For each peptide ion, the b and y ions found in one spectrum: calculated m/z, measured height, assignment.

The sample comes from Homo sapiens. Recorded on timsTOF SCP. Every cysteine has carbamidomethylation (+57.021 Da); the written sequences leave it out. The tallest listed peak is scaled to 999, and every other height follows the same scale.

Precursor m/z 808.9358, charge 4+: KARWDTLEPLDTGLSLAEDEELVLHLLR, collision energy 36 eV
379.701 <999> = b6^2+
432.295 <992> = y7^2+
500.764 <820> = b8^2+
538.346 <806> = y4
651.430 <278> = y5
657.347 <492> = b5
663.346 <828> = b11^2+
718.891 <778> = y12^2+
742.381 <514> = b13^2+
758.394 <328> = b6
818.949 <542> = y14^2+
863.583 <400> = y7
954.525 <714> = y17^2+
992.625 <278> = y8
1000.521 <450> = b8

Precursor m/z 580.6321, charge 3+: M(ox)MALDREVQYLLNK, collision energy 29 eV
350.120 <678> = b3
487.324 <507> = y4
639.346 <728> = y10^2+
650.387 <278> = y5
695.888 <692> = y11^2+
731.407 <706> = y12^2+
778.446 <999> = y6
877.514 <585> = y7
1090.502 <378> = b9

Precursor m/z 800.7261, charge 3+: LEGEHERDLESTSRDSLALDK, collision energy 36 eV
429.198 <769> = b4
446.261 <793> = y4
604.781 <999> = b10^2+
646.377 <476> = y6
648.297 <452> = b11^2+
695.299 <634> = b6
966.428 <500> = b8
1070.019 <516> = b19^2+
1127.533 <579> = b20^2+